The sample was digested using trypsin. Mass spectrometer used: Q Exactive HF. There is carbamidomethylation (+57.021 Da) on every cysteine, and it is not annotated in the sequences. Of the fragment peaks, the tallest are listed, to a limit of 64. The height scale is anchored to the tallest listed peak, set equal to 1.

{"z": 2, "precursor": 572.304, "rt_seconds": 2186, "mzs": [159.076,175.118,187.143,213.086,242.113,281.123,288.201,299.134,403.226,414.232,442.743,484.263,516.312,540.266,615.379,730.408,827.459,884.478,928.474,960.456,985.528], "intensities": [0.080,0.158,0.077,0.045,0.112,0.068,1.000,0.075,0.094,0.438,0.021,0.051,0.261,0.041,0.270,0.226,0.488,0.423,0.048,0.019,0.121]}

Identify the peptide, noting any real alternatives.
GTTGPDVIDIR
Confidence: 99%

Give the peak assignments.
175.118 y1
288.201 y2
403.226 y3
516.312 y4
615.379 y5
730.408 y6
827.459 y7
414.232 y7++
884.478 y8
442.743 y8++
985.528 y9
159.076 b2
484.263 y9-H2O++
242.113 b3-H2O
299.134 b4-H2O
213.086 internal PD
540.266 internal PDVID

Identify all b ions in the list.
b2.

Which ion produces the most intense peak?
You are looking at y2 at m/z 288.201, which corresponds to the last 2 residues (IR), charge 1+.

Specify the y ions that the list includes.
y1, y2, y3, y4, y5, y6, y7, y8 and y9.

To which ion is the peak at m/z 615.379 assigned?
At m/z 615.379: y5, corresponding to the last 5 residues (VIDIR), charge 1+.